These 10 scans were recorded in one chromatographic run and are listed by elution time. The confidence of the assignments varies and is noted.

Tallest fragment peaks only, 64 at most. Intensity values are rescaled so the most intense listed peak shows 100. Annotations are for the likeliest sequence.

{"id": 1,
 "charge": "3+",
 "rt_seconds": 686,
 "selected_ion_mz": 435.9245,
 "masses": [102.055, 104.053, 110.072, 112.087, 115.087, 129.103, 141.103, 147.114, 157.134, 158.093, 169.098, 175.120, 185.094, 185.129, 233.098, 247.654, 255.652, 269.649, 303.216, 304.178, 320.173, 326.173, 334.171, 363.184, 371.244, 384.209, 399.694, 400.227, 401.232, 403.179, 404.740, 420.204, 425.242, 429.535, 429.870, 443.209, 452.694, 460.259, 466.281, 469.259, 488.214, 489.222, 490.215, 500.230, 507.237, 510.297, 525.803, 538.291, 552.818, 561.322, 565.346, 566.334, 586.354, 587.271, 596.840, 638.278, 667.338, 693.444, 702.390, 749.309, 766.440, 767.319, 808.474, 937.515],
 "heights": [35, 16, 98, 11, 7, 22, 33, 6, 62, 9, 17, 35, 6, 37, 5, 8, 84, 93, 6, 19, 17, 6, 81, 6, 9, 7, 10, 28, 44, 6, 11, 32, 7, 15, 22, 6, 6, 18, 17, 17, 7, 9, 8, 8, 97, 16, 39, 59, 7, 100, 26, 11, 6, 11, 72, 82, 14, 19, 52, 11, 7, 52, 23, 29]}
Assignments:
  175.120 y1 +R
  303.216 y2 +K
  466.281 y3 +Y
  565.346 y4 +V
  693.444 y5 +K
  808.474 y6 +D
  404.740 y6 2+
  937.515 y7 +E
  469.259 y7 2+
  525.803 y8 2+ +L
  561.322 y9 2+ +A
  596.840 y10 2+ +A
  185.129 b2 +LA
  158.093 y1-NH3
  460.259 y7-H2O 2+
  157.134 a2
  102.055 imm. E
  112.087 imm. R-NH3
Potential peptides: {"LAALEDKVYKR": "99%"}
Chemical formula: C59H100N16O17 | Explained intensity: 33%
Probable co-eluting peptide: RFPHEMSGGMR (3+), giving b2 304.178, y3 363.184, b3 401.232, y4 420.204, y5 507.237, b4 538.291, y6 638.278, b5 667.338, y7 767.319

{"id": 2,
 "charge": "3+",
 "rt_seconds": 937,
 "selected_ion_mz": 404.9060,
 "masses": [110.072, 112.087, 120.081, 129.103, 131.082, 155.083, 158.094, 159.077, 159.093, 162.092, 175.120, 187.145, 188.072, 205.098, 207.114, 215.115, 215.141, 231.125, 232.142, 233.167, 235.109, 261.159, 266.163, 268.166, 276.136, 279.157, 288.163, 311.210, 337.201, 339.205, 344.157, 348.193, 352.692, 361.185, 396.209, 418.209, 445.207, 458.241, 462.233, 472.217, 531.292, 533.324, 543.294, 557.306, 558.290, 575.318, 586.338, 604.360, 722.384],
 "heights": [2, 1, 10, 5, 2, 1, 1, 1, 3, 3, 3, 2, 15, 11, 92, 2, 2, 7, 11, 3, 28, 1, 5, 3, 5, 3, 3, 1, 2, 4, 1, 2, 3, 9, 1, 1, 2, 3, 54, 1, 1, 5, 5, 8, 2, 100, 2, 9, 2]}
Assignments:
  175.120 y1 +R
  232.142 y2 +G
  361.185 y3 +E
  458.241 y4 +P
  586.338 y5 +K
  159.077 b2 +SA
  158.094 y1-NH3
  215.115 y2-NH3
  344.157 y3-NH3
  131.082 a2
  112.087 imm. R-NH3
Potential peptides: {"SAELLLKPEGR": "90%"}
Chemical formula: C53H93N15O17 | Explained intensity: 8%

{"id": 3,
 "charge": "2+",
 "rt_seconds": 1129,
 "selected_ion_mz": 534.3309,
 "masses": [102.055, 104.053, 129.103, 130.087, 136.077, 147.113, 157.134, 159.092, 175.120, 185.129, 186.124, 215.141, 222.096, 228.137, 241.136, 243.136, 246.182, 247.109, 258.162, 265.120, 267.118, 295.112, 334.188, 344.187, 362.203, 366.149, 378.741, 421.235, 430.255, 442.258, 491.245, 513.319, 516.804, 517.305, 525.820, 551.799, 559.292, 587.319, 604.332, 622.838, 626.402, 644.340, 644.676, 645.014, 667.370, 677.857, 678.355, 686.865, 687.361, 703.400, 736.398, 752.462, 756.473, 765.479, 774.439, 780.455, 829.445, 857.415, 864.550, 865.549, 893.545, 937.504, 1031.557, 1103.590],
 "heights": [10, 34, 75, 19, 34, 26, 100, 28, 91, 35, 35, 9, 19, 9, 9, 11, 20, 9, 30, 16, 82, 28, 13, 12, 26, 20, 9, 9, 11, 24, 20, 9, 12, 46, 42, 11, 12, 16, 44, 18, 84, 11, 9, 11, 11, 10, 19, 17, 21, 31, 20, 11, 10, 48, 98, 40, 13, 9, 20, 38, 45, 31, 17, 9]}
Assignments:
  175.120 y1 +R
  626.402 y5
  442.258 b3 +WVR
  667.370 b5 +PQ
  334.188 b5 2+
  780.455 b6 +L
  893.545 b7 +I
  765.479 y6-NH3
  864.550 y7-NH3
  258.162 a2
  752.462 a6
  865.549 a7
  525.820 p-NH3 2+
  159.092 imm. W
Potential peptides: {"WVRPQLIR": "80%"}
Probable co-eluting peptide: MYAVIETGGK (2+), giving y1 147.113, b2 295.112, y4 362.203, b3 366.149, y5 491.245, y6 604.332, y7 703.400, y8 774.439, y9 937.504

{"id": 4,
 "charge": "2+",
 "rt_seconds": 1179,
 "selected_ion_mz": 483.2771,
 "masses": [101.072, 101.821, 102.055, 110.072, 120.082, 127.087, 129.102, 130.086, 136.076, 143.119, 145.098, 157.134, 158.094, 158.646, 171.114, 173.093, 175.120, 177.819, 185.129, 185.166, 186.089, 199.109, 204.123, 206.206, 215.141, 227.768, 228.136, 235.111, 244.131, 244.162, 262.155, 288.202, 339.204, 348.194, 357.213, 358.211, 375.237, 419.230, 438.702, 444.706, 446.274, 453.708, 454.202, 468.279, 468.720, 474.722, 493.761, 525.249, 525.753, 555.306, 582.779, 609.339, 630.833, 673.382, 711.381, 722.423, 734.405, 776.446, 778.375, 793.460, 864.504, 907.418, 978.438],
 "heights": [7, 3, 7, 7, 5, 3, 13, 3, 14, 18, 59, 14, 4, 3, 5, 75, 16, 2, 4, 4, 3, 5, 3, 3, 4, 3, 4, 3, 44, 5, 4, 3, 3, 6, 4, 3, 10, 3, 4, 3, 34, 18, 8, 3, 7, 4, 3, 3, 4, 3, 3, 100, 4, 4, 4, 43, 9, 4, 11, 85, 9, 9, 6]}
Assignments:
  175.120 y1 +R
  262.155 y2 +S
  375.237 y3 +L
  446.274 y4 +A
  609.339 y5 +Y
  722.423 y6 +L
  793.460 y7 +A
  864.504 y8 +A
  173.093 b2 +TA
  244.131 b3 +A
  357.213 b4 +L
  158.094 y1-NH3
  358.211 y3-NH3
  339.204 b4-H2O
  145.098 a2
  157.134 AL-CO internal
  185.129 AL internal
  348.194 ALY internal
  419.230 AALY internal
  136.076 imm. Y
Potential peptides: {"TAALYALSR": "99%"}
Chemical formula: C43H72N12O13 | Explained intensity: 70%

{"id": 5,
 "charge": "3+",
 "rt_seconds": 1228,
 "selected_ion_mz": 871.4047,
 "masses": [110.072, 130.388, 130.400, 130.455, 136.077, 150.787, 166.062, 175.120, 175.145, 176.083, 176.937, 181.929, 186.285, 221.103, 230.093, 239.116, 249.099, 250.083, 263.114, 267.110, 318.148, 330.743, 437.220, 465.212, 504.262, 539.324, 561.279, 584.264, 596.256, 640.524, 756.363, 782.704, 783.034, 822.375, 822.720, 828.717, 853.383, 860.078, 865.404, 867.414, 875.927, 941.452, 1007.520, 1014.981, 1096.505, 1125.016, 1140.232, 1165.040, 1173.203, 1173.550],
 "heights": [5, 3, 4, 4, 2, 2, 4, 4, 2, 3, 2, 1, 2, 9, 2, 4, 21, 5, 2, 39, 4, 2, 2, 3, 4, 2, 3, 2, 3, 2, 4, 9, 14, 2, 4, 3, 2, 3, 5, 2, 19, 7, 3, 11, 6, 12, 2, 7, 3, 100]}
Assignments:
  175.120 y1 +R
  539.324 y4 +AHR
  1007.520 y9
  504.262 y9 2+
  561.279 y10 2+ +N
  875.927 y15 2+
  941.452 y16 2+ +M
  1014.981 y17 2+ +F
  1096.505 y18 2+ +Y
  1125.016 y19 2+ +G
  1173.550 y20 2+ +P
  782.704 y20 3+
  267.110 b2 +EH
  867.414 y15-NH3 2+
  1165.040 y20-NH3 2+
  249.099 b2-H2O
  239.116 a2
  865.404 p-H2O 3+
  318.148 PGY internal
  465.212 PGYF internal
  596.256 PGYFM internal
  110.072 imm. H
  136.077 imm. Y
  783.034 y20 3+ isotope
Potential peptides: {"EHPGYFMPQQFENGANPEAHRR": "90%"}
Chemical formula: C114H162N36O34S | Explained intensity: 80%

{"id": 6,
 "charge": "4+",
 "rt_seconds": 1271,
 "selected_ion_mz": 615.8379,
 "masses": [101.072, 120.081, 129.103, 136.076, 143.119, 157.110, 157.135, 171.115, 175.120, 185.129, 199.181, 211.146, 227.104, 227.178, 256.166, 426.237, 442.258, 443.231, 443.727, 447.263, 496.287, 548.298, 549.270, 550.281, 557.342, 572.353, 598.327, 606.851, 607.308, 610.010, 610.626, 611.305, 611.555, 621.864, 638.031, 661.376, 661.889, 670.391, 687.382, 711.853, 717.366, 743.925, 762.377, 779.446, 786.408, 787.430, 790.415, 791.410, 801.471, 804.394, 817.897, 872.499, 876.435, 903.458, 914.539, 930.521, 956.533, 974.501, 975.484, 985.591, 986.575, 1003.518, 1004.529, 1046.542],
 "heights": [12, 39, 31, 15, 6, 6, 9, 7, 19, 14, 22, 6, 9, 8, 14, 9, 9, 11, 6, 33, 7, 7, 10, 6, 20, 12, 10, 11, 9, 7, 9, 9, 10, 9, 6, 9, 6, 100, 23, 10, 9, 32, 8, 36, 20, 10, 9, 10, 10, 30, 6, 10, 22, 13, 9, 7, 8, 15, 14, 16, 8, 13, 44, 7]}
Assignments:
  175.120 y1 +R
  572.353 y5
  687.382 y6 +D
  914.539 y8 +KV
  985.591 y9 +A
  557.342 y10 2+ +K
  621.864 y11 2+ +E
  670.391 y12 2+ +P
  447.263 y12 3+
  743.925 y13 2+ +F
  496.287 y13 3+
  779.446 y14 2+ +A
  872.499 y16 2+ +SV
  956.533 y18 2+ +PA
  638.031 y18 3+
  549.270 b5
  717.366 b7 +PA
  804.394 b8 +S
  903.458 b9 +V
  974.501 b10 +A
  157.110 y1-H2O
  443.231 b9-H2O 2+
  101.072 a2
  143.119 VA-CO internal
  171.115 VA internal
  199.181 LL-CO internal
  227.104 EP internal
  227.178 LL internal
  426.237 KEPA internal
  120.081 imm. F
  136.076 imm. Y
Potential peptides: {"GAYKEPASVAFPEKAKVDGNLLR": "99%"}
Chemical formula: C111H178N30O33 | Explained intensity: 60%

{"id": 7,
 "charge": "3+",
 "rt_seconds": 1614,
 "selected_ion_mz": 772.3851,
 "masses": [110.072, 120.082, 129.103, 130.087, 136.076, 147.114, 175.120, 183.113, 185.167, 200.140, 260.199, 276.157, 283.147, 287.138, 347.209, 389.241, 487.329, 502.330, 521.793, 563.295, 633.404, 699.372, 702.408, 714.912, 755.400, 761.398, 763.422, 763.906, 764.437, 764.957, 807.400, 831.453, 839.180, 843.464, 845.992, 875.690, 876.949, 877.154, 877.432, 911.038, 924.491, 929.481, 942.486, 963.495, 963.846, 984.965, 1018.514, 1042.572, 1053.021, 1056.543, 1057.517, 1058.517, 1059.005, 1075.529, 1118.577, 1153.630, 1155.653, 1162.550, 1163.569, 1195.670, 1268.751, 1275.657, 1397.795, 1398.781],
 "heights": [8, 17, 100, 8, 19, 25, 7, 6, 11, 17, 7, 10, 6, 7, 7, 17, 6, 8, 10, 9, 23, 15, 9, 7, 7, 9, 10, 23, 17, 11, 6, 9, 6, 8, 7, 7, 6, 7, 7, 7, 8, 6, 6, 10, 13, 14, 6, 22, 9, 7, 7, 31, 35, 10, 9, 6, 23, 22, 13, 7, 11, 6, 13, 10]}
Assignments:
  147.114 y1 +K
  260.199 y2 +L
  502.330 y4 +EL
  702.408 y6 +AE
  831.453 y7 +E
  1075.529 y9 +DE
  1162.550 y10 +S
  1275.657 y11 +I
  876.949 y15 2+
  984.965 y17 2+ +SE
  1058.517 y18 2+ +F
  200.140 b2 +AK
  347.209 b3 +F
  563.295 b5 +SE
  129.103 y1-H2O
  130.087 y1-NH3
  942.486 y8-H2O
  1057.517 y9-H2O
  183.113 b2-NH3
  120.082 imm. F
  136.076 imm. Y
Potential peptides: {"AKFSEYGKEISDEEAEELLK": "90%"}
Chemical formula: C102H159N23O38 | Explained intensity: 42%
Probable co-eluting peptide: YDVQRVPALILEK (2+), giving y2 276.157, y3 389.241, b6 761.398, b9 1042.572, b10 1155.653, b11 1268.751, b12 1397.795

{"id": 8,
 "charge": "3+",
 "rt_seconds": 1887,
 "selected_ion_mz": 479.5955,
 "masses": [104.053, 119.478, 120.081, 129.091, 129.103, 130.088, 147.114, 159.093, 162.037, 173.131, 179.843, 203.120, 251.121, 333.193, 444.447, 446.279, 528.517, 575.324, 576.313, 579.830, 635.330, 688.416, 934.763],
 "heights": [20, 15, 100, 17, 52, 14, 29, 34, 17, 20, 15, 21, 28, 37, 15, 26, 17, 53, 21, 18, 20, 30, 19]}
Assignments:
  147.114 y1 +K
  333.193 y2 +W
  446.279 y3 +L
  575.324 y4 +E
  688.416 y5 +I
  579.830 y9 2+
  635.330 b5
  129.103 y1-H2O
  130.088 y1-NH3
  251.121 a2
  104.053 imm. M
  120.081 imm. F
  159.093 imm. W
Potential peptides: {"FMKDLNIELWK": "99%"}
Chemical formula: C68H105N15O17S | Explained intensity: 72%

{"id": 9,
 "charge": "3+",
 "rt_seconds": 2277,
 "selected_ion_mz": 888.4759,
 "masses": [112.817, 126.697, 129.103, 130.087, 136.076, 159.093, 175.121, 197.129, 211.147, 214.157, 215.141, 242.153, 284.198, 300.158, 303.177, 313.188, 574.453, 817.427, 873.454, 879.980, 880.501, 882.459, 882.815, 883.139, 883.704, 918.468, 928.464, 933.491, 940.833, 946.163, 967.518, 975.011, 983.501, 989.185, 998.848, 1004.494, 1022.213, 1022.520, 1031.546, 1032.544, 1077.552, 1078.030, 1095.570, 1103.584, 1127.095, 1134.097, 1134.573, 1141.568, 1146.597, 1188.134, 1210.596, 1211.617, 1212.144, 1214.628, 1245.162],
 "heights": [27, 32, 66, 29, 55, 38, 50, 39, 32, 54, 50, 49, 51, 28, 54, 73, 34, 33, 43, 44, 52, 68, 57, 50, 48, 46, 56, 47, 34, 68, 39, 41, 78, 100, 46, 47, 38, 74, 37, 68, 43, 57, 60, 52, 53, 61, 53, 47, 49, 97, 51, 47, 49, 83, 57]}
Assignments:
  175.121 y1 +R
  303.177 y2 +Q
  1004.494 y8
  1214.628 y10 +PL
  1211.617 y21 2+
  242.153 b2 +QI
  313.188 b3 +A
  1031.546 b18 2+
  1245.162 b22 2+
  933.491 b9-H2O
  1022.520 b18-H2O 2+
  214.157 a2
  882.459 p-H2O 3+
  882.815 p-NH3 3+
  284.198 IAV internal
  300.158 IAD internal
  136.076 imm. Y
  159.093 imm. W
Potential peptides: {"QIAVFTGYAKEIQPLSWEIADQR": "90%"}
Chemical formula: C122H187N31O36 | Explained intensity: 34%

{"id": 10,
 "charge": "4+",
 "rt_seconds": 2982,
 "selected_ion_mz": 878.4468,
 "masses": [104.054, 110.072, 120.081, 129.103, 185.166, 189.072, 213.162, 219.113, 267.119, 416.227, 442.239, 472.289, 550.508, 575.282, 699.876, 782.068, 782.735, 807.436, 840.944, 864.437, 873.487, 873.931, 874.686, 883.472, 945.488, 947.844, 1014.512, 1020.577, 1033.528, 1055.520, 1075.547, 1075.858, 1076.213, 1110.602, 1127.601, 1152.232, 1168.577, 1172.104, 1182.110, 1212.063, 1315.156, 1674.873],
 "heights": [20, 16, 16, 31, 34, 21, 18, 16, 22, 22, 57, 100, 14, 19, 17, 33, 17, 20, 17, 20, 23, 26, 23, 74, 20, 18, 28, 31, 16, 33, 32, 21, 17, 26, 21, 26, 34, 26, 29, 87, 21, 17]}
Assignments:
  472.289 y4
  883.472 y8
  442.239 y8 2+
  1055.520 y10 +GD
  1168.577 y11 +I
  1075.547 y19 2+
  864.437 y23 3+
  189.072 b2 +MG
  575.282 b10 2+
  1172.104 b20 2+
  873.931 p-H2O 4+
  185.166 VL-CO internal
  213.162 VL internal
  104.054 imm. M
  110.072 imm. H
  120.081 imm. F
Potential peptides: {"MGVGQYFHKTPDDFIKEVLHIGDPQADPTVR": "90%"}
Chemical formula: C158H240N42O47S | Explained intensity: 47%

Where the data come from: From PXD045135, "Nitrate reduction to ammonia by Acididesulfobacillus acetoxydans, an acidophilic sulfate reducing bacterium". Sample: Acididesulfobacillus acetoxydans. Sample details: strain: DSM 29876; material: cells; medium: anoxic basal medium with glycerol and yeast extract; time: mid-exponential phase; treatment: nitrate as electron acceptor (20 mM nitrate). Protease for the digest: trypsin. Instrument used: Orbitrap Exploris 480. Fragmentation used: HCD.